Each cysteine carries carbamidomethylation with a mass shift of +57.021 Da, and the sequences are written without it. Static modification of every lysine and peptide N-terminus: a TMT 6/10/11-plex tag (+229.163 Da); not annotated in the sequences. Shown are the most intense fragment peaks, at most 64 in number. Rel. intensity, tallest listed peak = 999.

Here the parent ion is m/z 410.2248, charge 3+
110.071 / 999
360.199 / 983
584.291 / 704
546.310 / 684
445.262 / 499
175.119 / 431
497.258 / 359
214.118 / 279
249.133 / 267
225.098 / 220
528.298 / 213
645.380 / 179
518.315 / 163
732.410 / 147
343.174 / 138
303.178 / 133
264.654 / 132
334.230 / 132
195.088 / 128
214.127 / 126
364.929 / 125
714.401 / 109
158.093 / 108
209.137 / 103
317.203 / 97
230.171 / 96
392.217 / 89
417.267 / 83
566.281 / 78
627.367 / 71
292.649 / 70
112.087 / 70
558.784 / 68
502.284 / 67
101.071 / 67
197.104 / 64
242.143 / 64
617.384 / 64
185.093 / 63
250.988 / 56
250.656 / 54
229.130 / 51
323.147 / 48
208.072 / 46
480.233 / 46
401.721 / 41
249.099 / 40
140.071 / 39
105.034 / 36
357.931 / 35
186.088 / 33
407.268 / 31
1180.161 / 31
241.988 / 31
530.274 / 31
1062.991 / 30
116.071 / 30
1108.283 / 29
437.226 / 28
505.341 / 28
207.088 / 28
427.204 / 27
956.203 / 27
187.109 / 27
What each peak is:
y1 +R: 175.12
y3 +GA: 303.18
y4 +G: 360.20
y5 +H: 497.26
y5(2+): 249.13
y6 +S: 584.29
y6(2+): 292.65
b1 +S: 317.20
b2 +Q: 445.26
b3 +T: 546.31
b4 +V: 645.38
b5 +S: 732.41
y1-NH3: 158.09
y2-NH3: 229.13
y4-NH3: 343.17
y5-NH3: 480.23
y6-H2O: 566.28
b3-H2O: 528.30
b4-H2O: 627.37
b5-H2O: 714.40
a2: 417.27
a3: 518.32
a4: 617.38
int GGA: 186.09
int VS: 187.11
int HG: 195.09
int SH-CO: 197.10
int SH-H2O: 207.09
int SH: 225.10
int HGGA: 323.15
Q immonium: 101.07
H immonium: 110.07
R-NH3 immonium: 112.09
cleaved tag: 230.17
Putative peptide: SQTVSHGGAR, probability 0.99
Modified residues: only the fixed ones; Molecular formula: C47[13C]4H86N17[15N]O17; Theoretical neutral mass: 1227.6523 Da; Precursor error: +0.2 ppm; Explained intensity: 80%; Backbone bonds with an ion: 8 of 9; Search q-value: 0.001; Organism: Homo sapiens; Observed mass: 1227.653 Da

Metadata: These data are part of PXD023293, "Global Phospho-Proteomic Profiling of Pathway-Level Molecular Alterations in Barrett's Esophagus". Organism(s): Homo sapiens. The sample: material: esophageal biopsy; multiplexed: Barrett's esophagus, paired adjacent normal and non-Barrett's control biopsies. The protein sample was treated with trypsin for digestion. MS instrument: Q Exactive HF-X. Charge deconvolution was applied to those fragments whose charge was readable.